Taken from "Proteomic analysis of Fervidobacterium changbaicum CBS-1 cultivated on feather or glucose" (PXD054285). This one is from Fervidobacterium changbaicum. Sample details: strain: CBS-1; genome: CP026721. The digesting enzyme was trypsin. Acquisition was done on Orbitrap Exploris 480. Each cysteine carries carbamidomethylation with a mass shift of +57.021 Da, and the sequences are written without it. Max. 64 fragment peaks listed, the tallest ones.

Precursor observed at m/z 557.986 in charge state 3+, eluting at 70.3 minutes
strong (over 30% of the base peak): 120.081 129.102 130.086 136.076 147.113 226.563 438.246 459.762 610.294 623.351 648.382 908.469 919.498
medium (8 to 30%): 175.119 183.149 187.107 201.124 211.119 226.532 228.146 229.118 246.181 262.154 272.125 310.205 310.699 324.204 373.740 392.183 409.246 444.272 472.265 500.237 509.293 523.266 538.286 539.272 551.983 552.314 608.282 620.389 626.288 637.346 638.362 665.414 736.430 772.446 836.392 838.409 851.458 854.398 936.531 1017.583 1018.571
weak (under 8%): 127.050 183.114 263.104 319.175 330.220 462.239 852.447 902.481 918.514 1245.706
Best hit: QGIRPIVGDVVEYVK [high, 99%]
PTMs: none
Formula: C76H126N20O22
Bond coverage: 11 of 14
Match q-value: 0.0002
Source protein: Small ribosomal subunit biogenesis GTPase RsgA (rsgA, A0ABX5QT03)
Position in protein: 40-54
Measured neutral mass: 1670.936 Da
Peak annotations: 147.113 [y1+], 246.181 [y2+], 409.246 [y3+], 538.286 [y4+], 637.346 [y5+], 319.175 [y5++], 736.430 [y6+], 851.458 [y7+], 908.469 [y8+], 772.446 [y14++], 552.314 [b5+], 665.414 [b6+], 936.531 [b9+], 129.102 [y1-H2O+], 130.086 [y1-NH3+], 438.246 [b4-NH3+], 648.382 [b6-NH3+], 324.204 [b6-H2O++], 373.740 [b7-H2O++], 918.514 [b9-H2O+], 919.498 [b9-NH3+], 459.762 [b9-H2O++], 1017.583 [b10-H2O+], 1018.571 [b10-NH3+], 509.293 [b10-H2O++], 1245.706 [b12-H2O+], 623.351 [b12-H2O++], 551.983 [precursor-H2O+++], 201.124 [int(VE-CO)], 229.118 [int(VE)], 272.125 [int(VGD)], 392.183 [int(VEY)], 136.076 [Imm-Y]